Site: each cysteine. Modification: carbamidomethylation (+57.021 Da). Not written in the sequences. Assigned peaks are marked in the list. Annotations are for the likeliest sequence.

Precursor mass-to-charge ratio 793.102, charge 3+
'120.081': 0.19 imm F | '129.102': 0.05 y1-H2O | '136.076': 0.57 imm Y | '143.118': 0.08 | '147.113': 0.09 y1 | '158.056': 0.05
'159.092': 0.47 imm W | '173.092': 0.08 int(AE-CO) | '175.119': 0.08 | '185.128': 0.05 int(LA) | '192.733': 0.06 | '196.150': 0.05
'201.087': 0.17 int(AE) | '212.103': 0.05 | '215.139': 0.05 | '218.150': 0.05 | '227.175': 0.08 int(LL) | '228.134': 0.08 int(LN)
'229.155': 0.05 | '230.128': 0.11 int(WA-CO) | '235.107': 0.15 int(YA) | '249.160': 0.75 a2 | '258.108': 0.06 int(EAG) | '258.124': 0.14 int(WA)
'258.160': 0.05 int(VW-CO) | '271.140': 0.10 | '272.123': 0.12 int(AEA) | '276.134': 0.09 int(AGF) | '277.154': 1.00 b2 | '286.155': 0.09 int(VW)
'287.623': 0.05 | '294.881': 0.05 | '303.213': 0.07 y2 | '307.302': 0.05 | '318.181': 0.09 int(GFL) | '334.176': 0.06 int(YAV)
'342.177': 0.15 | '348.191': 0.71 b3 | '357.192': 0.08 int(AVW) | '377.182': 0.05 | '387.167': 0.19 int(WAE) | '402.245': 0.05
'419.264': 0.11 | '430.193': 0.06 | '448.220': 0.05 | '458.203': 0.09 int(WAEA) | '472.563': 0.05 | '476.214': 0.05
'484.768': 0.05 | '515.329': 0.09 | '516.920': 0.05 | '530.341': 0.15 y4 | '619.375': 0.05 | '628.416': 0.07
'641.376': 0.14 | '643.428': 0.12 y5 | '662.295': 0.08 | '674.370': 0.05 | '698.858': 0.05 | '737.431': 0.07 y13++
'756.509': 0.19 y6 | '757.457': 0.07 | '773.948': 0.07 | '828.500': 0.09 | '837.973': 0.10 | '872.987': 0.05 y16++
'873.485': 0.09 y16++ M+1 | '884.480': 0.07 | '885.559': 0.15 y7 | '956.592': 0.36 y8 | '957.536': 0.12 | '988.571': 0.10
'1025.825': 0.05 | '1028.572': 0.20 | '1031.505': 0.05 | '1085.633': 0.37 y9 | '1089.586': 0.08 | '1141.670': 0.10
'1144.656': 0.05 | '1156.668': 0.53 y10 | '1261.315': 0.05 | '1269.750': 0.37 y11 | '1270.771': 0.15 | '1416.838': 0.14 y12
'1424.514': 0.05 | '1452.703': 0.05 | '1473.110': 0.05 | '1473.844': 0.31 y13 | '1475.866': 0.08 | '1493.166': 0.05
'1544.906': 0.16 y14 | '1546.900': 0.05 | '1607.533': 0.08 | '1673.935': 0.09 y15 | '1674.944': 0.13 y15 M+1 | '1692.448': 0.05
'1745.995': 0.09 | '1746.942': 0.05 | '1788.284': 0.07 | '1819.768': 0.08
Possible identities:
1. LYAVWAEAGFLAEAELLNLRK, probability 0.99
Modifications: none
Elemental formula: C112H173N27O30
Theoretical neutral mass: 2376.2842 Da
Intensity explained: 69%
Cleavages seen: 17 of 20
Source protein: Transketolase (TKT, P29401)
Protein positions: 82-102
Species: Homo sapiens

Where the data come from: Source species: Homo sapiens. Recorded for this sample: clinical group: histologically normal; time: adult; material: monocytes; extract: basic reversed-phase peptide fractionation; method: basic reversed-phase fractionation, LTQ Orbitrap Elite; fraction: 07. Precursor fragmentation: HCD.